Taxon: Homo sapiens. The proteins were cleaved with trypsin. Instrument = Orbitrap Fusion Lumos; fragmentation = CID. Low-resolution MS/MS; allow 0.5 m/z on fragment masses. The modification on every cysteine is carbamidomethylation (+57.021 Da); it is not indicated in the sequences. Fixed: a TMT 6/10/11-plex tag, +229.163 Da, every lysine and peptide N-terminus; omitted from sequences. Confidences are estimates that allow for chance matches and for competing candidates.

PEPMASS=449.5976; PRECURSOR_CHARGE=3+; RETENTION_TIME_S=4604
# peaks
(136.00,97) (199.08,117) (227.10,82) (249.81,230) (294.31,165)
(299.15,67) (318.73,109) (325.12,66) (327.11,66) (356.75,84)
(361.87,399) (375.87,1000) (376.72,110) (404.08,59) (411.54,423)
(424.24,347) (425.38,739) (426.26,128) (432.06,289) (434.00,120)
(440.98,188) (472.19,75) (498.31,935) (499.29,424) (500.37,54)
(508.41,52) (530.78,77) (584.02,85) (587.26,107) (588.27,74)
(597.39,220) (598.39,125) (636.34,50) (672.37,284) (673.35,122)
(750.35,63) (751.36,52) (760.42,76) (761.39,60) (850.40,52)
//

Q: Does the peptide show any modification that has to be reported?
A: No, there is none to report.

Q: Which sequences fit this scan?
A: GHYYVPLLR
Certainty: almost certain, 99%

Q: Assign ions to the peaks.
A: 375.87 [b4++]; 498.31 [y4+]; 425.38 [b5++]; 499.29 [y4+ M+1]; 424.24 [b2+]; 249.81 [y4++]; 597.39 [y5+]; 294.31 [b3++]; 587.26 [b3+]; 136.00 [Y immonium]; 760.42 [y6+]; 299.15 [y5++]; 750.35 [b4+]